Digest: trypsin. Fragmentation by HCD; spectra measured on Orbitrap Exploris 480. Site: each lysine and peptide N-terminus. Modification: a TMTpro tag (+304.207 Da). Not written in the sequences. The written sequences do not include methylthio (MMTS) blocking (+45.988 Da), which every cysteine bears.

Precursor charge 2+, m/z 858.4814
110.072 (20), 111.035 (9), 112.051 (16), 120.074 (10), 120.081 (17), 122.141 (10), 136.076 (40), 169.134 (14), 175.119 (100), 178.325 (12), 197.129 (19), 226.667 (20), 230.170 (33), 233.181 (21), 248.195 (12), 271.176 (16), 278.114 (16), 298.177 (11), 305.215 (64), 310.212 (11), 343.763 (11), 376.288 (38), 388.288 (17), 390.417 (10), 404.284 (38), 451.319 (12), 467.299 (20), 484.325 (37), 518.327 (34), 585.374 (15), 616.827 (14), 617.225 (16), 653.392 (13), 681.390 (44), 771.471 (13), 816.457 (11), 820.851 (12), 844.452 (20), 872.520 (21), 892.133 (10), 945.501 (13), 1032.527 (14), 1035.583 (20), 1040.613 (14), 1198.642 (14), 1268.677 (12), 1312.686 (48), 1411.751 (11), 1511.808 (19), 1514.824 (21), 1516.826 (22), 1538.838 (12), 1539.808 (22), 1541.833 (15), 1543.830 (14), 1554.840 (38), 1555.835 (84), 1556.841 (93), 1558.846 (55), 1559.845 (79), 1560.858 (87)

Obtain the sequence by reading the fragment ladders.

Since the precursor at m/z 858.4814 has charge 2+, its neutral mass is 1714.948 Da.

y ladder as read from the C-terminus, with water plus a proton (19.018) as the base:
y1 175.119: +156.101 = R
y? 484.325: +309.206 = a stretch that the mass alone does not identify
y? 585.374: +101.049 = T
y? 771.471: +186.097 = a gap that could be W, or S + V
y? 872.520: +101.049 = T
y? 1035.583: +163.063 = Y
y? 1198.642: +163.059 = Y
y? 1312.686: +114.044 = N
MH+ minus the last y ion: 403.27 = V with the terminal +304.21

b fragments, read from the N-terminus, starting with one proton (1.007):
b1 404.284: +403.277 = V with the terminal +304.21
b2 518.327: +114.043 = N
b3 681.390: +163.063 = Y
b4 844.452: +163.062 = Y
b5 945.501: +101.049 = T
b6 1032.527: +87.026 = S

Across the two ladders, b 1032.527 to the complement of y 585.374: 99.06 = V

Reading, N- to C-terminus: VNYYTSVT[309.206]R (unresolved stretches are given as masses).

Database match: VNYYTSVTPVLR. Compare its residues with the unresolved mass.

PVL accounts for the 309.206 gap (calc. 309.205).
Whole peptide: calculated 1714.958 Da, measured 1714.948.

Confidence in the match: 99%
Identified fragments:
m/z 136.076: immonium Y
m/z 175.119: y1+
m/z 271.176: y2-NH3+
m/z 298.177: internal-VTP
m/z 305.215: tag ion
m/z 310.212: internal-PVL
m/z 376.288: a1+
m/z 404.284: b1+
m/z 467.299: y4-NH3+
m/z 484.325: y4+
m/z 518.327: b2+
m/z 585.374: y5+
m/z 653.392: a3+
m/z 681.390: b3+
m/z 771.471: y7+
m/z 816.457: a4+
m/z 844.452: b4+
m/z 872.520: y8+
m/z 945.501: b5+
m/z 1032.527: b6+
m/z 1035.583: y9+
m/z 1198.642: y10+
m/z 1312.686: y11+
m/z 1411.751: b10-NH3+